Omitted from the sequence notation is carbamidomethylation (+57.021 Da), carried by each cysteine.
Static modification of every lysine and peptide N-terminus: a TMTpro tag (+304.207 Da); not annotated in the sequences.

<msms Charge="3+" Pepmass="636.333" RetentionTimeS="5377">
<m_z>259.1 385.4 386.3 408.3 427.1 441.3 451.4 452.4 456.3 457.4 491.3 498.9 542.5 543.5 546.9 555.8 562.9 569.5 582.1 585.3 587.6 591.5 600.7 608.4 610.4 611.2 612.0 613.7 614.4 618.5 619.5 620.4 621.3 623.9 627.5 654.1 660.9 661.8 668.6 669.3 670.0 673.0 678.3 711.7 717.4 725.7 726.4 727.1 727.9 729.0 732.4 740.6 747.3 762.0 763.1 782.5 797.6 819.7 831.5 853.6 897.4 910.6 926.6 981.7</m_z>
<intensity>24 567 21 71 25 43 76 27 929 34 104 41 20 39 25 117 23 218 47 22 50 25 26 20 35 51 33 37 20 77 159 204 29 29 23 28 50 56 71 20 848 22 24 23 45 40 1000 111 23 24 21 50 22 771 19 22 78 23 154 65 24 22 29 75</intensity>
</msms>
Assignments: 385.4 y3 +PLR, 456.3 y4 +A, 569.5 y5 +L, 668.6 y6 +V, 797.6 y7 +E, 926.6 y8 +E, 610.4 b3 +SSM, 782.5 b5 +DG, 853.6 b6 +A, 910.6 b7 +G, 981.7 b8 +A, 491.3 b8++, 555.8 b9++ +E, 620.4 b10++ +E, 670.0 b11++ +V, 726.4 b12++ +L, 762.0 b13++ +A, 451.4 a2, 386.3 y3 isotope, 457.4 y4 isotope
Call: SSMDGAGAEEVLAPLR, 99%
PTMs: only the fixed ones; Monoisotopic mass: 1905.9791 Da; Cleavages seen: 10 of 15; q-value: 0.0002; Order not fixed by the main ion series: S1-M3, D4-G5, P14-R16

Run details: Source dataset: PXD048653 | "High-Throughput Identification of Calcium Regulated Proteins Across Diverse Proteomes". The origin of the sample is Homo sapiens. Sample details: strain: HEK293T; material: cell lysate, soluble fraction after heating; treatment: thermal gradient 42-62 °C (PISA). Proteins were subjected to digestion with trypsin. Run on Orbitrap Eclipse, fragmented with CID. The fragment scans are low resolution (about ±0.5 m/z).